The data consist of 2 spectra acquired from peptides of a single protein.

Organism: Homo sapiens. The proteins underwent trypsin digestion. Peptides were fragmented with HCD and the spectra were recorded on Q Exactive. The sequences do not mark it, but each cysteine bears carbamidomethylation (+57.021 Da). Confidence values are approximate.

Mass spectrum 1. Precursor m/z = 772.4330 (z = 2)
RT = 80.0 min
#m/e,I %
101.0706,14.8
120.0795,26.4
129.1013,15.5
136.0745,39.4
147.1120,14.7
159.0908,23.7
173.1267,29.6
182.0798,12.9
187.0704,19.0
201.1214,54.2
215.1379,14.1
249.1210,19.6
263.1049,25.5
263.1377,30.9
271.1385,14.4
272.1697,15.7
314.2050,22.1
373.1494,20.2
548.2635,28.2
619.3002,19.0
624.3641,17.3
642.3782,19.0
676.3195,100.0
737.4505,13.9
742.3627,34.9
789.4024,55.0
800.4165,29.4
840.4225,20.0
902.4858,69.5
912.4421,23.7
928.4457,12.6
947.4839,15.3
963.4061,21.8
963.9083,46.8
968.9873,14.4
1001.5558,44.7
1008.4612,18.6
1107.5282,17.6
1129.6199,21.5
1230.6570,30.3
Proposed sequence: SLLTQVLLGAGENTK
Certainty: 99%
Lower-ranked matches: none in contention
Marked peaks: y1 147.1120 | y5 548.2635 | y6 619.3002 | y7 676.3195 | y8 789.4024 | y9 902.4858 | y10 1001.5558 | y11 1129.6199 | y12 1230.6570 | b2 201.1214 | b3 314.2050 | b6 642.3782 | y1-H2O 129.1013 | b6-H2O 624.3641 | b7-H2O 737.4505 | a2 173.1267 | int(GE) 187.0704 | int(LT) 215.1379 | imm Q 101.0706

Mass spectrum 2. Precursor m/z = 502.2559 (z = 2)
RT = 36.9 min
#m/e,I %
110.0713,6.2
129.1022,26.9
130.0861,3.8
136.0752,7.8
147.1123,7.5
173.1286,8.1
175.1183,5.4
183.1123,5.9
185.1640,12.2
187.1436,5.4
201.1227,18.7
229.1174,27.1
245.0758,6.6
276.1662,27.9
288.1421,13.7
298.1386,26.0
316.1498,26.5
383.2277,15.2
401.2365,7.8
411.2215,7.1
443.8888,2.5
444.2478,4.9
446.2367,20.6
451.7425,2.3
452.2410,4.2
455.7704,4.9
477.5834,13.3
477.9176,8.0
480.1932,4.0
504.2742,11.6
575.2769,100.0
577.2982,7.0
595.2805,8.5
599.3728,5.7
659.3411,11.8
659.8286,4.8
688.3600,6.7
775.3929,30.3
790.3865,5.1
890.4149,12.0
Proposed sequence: LDSLPSDTR
Certainty: 99%
Lower-ranked matches: none in contention
Marked peaks: y1 175.1183 | y2 276.1662 | y5 575.2769 | y5++ 288.1421 | y6 688.3600 | y7 775.3929 | y8 890.4149 | b2 229.1174 | b3 316.1498 | b3-H2O 298.1386 | b4-H2O 411.2215 | a2 201.1227

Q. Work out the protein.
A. Plasma protease C1 inhibitor (SERPING1, P05155).

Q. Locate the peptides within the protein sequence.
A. SLLTQVLLGAGENTK (176-190), LDSLPSDTR (278-286).

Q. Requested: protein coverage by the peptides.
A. Coverage: 24 of 500 residues, 5%.